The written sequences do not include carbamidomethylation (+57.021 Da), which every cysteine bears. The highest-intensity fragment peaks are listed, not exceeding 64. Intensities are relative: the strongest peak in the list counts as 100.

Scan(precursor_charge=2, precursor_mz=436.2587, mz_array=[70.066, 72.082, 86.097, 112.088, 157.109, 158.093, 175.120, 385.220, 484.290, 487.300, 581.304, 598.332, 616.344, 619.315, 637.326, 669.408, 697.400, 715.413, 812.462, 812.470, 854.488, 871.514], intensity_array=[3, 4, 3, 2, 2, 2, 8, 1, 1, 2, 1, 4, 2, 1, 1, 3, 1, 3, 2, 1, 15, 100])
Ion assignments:
72.082 immonium V
112.088 immonium R-NH3
157.109 y1-H2O
158.093 y1-NH3
175.120 y1
385.220 b3
484.290 b4
487.300 y4
581.304 b5-NH3
598.332 b5
616.344 y5
669.408 a6
697.400 b6
715.413 y6
871.514 precursor
Proposed peptides:
#1 RVEVNVR - 0.99
Modifications: none
Molecular formula: C36H66N14O11
Calculated monoisotopic mass: 870.5035 Da
Backbone bonds with an ion: 6 of 6
Neutral mass: 870.503 Da

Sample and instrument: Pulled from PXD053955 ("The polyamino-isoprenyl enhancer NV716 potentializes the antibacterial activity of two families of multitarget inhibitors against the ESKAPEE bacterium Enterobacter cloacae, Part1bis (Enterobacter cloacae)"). The biological material was derived from Enterobacter cloacae. Digestion of the proteins employed trypsin. Note that the instrument was Q Exactive Plus. Fragment peaks have been charge-reduced to 1+ wherever their charge could be determined.